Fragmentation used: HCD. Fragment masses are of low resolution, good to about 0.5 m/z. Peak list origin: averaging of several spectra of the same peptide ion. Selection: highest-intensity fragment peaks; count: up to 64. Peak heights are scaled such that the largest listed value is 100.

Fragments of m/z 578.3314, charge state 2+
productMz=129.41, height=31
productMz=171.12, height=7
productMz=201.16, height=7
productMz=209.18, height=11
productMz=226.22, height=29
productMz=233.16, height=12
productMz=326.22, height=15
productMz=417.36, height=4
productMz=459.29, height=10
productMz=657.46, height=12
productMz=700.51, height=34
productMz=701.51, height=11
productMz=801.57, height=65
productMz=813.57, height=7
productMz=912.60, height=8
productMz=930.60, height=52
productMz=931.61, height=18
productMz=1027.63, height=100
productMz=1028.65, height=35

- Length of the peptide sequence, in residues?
  Its length is 10 residues.

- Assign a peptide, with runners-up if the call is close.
  KPETMIIPAR (confidence 0.99)

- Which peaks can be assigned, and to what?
  y9 = 1027.63, y7 = 801.57, y8 = 930.60, y9 iso1 = 1028.65, y6 = 700.51, b2 = 226.22, y8 iso1 = 931.61, y3-NH3 = 326.22, y6 iso1 = 701.51, b2-NH3 = 209.18, y8-H2O = 912.60, b7 = 813.57

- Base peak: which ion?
  You are looking at y9 at m/z 1027.63, which corresponds to the last 9 residues (PETMIIPAR), charge 1+.

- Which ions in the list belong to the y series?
  y6, y7, y8 and y9.

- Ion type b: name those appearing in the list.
  b2 and b7.

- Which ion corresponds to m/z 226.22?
  The signal at m/z 226.22 corresponds to b2, namely the first 2 residues (KP), charge 1+.